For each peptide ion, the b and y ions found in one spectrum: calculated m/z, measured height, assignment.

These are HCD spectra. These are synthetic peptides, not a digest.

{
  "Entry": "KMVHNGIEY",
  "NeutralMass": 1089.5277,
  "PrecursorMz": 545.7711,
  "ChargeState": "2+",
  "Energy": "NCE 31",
  "ms2": {"182.081": [999, "y1"], "260.143": [43, "b2"], "305.660": [71, "b5²⁺"], "311.124": [157, "y2"], "334.171": [585, "b6²⁺"], "359.211": [128, "b3"], "390.713": [371, "b7²⁺"], "424.208": [29, "y3"], "455.234": [742, "b8²⁺"], "496.270": [257, "b4"], "595.272": [29, "y5"], "610.313": [71, "b5"], "667.334": [300, "b6"], "732.331": [114, "y6"], "780.419": [542, "b7"], "831.400": [86, "y7"], "909.461": [314, "b8"], "962.440": [57, "y8"]}
}

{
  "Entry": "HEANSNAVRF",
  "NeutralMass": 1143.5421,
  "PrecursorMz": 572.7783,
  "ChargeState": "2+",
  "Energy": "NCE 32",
  "ms2": {"166.086": [333, "y1"], "267.109": [833, "b2"], "322.187": [833, "y2"], "421.256": [500, "y3"], "490.239": [833, "b9²⁺"], "492.293": [833, "y4"], "539.221": [333, "b5"], "606.336": [999, "y5"], "653.264": [166, "b6"], "724.301": [500, "b7"], "823.369": [333, "b8"], "878.448": [333, "y8"], "1007.490": [166, "y9"]}
}

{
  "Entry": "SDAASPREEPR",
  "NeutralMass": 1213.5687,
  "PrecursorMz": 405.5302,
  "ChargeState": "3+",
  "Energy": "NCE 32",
  "ms2": {"175.119": [120, "y1"], "203.066": [270, "b2"], "272.172": [669, "y2"], "274.103": [40, "b3"], "392.209": [70, "y6²⁺"], "401.214": [30, "y3"], "435.725": [220, "y7²⁺"], "471.244": [300, "y8²⁺"], "506.762": [999, "y9²⁺"], "530.257": [30, "y4"], "564.276": [310, "y10²⁺"]}
}

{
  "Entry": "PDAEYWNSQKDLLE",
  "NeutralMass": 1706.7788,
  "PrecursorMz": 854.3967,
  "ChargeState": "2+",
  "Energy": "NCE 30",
  "ms2": {"148.060": [150, "y1"], "213.087": [579, "b2"], "261.145": [360, "y2"], "284.124": [559, "b3"], "374.229": [20, "y3"], "413.167": [819, "b4"], "576.230": [460, "b5"], "610.273": [20, "b10²⁺"], "617.350": [200, "y5"], "667.786": [999, "b11²⁺"], "724.328": [220, "b12²⁺"], "745.409": [70, "y6"], "762.309": [230, "b6"], "780.870": [50, "b13²⁺"], "832.441": [130, "y7"], "876.352": [90, "b7"], "946.484": [180, "y8"], "963.384": [50, "b8"], "1091.443": [60, "b9"], "1132.563": [210, "y9"], "1219.538": [40, "b10"], "1295.627": [130, "y10"], "1334.565": [130, "b11"], "1424.669": [30, "y11"], "1447.649": [100, "b12"], "1495.706": [30, "y12"], "1610.733": [30, "y13"]}
}

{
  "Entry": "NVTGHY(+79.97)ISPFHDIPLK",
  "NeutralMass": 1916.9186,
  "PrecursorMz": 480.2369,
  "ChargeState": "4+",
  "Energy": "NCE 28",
  "ms2": {"147.113": [430, "y1"], "214.119": [130, "b2"], "260.197": [50, "y2"], "357.250": [360, "y3"], "361.713": [210, "y6²⁺"], "470.334": [70, "y4"], "483.774": [210, "y8²⁺"], "516.253": [260, "y12³⁺"], "527.290": [170, "y9²⁺"], "535.260": [360, "y13³⁺"], "568.943": [999, "y14³⁺"], "585.361": [180, "y5"], "601.966": [50, "y15³⁺"], "705.347": [80, "y11²⁺"], "722.420": [260, "y6"]}
}

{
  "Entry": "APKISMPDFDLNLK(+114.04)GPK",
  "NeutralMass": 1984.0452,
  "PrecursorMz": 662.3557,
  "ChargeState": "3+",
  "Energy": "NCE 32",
  "ms2": {"147.113": [120, "y1"], "169.097": [250, "b2"], "244.166": [190, "y2"], "249.158": [70, "b5²⁺"], "297.192": [210, "b3"], "301.187": [819, "y3"], "410.276": [290, "b4"], "420.718": [100, "b8²⁺"], "442.272": [90, "y7²⁺"], "497.308": [150, "b5"], "499.785": [40, "y8²⁺"], "543.325": [609, "y4"], "551.766": [120, "b10²⁺"], "573.319": [90, "y9²⁺"], "628.349": [829, "b6"], "656.409": [519, "y5"], "679.359": [370, "y11²⁺"], "744.879": [50, "y12²⁺"], "770.452": [999, "y6"], "840.428": [460, "b8"], "883.536": [480, "y7"], "908.985": [110, "y15²⁺"], "998.563": [490, "y8"], "1102.524": [400, "b10"], "1145.631": [220, "y9"], "1260.658": [140, "y10"], "1329.651": [50, "b12"], "1357.711": [150, "y11"], "1442.735": [40, "b13"]}
}

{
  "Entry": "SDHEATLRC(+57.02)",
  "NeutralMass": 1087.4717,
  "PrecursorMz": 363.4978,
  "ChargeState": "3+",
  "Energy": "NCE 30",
  "ms2": {"179.048": [230, "y1"], "235.088": [110, "b4²⁺"], "335.150": [769, "y2"], "340.125": [290, "b3"], "443.714": [60, "y7²⁺"], "448.234": [999, "y3"], "469.168": [280, "b4"], "540.205": [230, "b5"], "549.281": [350, "y4"], "620.318": [180, "y5"], "749.361": [190, "y6"]}
}

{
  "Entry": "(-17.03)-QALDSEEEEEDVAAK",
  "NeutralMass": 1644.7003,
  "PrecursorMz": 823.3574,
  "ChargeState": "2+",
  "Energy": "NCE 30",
  "ms2": {"147.113": [589, "y1"], "183.076": [470, "b2"], "218.150": [450, "y2"], "289.187": [809, "y3"], "296.160": [579, "b3"], "388.255": [200, "y4"], "411.187": [709, "b4"], "498.219": [470, "b5"], "503.282": [300, "y5"], "632.325": [360, "y6"], "756.305": [160, "b7"], "761.368": [629, "y7"], "890.410": [739, "y8"], "1019.453": [999, "y9"], "1148.495": [450, "y10"], "1235.527": [450, "y11"]}
}

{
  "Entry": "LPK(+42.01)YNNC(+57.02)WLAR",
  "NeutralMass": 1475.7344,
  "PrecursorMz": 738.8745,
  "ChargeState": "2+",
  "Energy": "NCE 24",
  "ms2": {"175.119": [30, "y1"], "211.144": [30, "b2"], "246.156": [40, "y2"], "359.240": [30, "y3"], "381.250": [130, "b3"], "544.313": [40, "b4"], "545.319": [30, "y4"], "633.806": [110, "y9²⁺"], "658.356": [20, "b5"], "682.332": [999, "y10²⁺"], "705.350": [30, "y5"], "772.399": [10, "b6"], "819.393": [40, "y6"], "933.436": [110, "y7"], "1096.499": [180, "y8"], "1118.509": [10, "b8"], "1231.593": [10, "b9"], "1266.605": [90, "y9"], "1302.630": [10, "b10"], "1363.658": [10, "y10"]}
}

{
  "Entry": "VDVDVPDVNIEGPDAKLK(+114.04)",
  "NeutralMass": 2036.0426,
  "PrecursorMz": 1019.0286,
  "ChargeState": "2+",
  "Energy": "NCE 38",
  "ms2": {"215.103": [999, "b2"], "261.156": [220, "y1"], "314.171": [270, "b3"], "374.240": [240, "y2"], "429.198": [699, "b4"], "502.335": [280, "y3"], "528.266": [40, "b5"], "573.372": [350, "y4"], "688.399": [30, "y5"], "740.346": [20, "b7"], "755.399": [10, "y13²⁺"], "785.452": [220, "y6"], "842.473": [380, "y7"], "971.516": [160, "y8"], "1084.600": [80, "y9"], "1198.643": [80, "y10"], "1297.711": [60, "y11"], "1412.738": [30, "y12"], "1509.791": [200, "y13"]}
}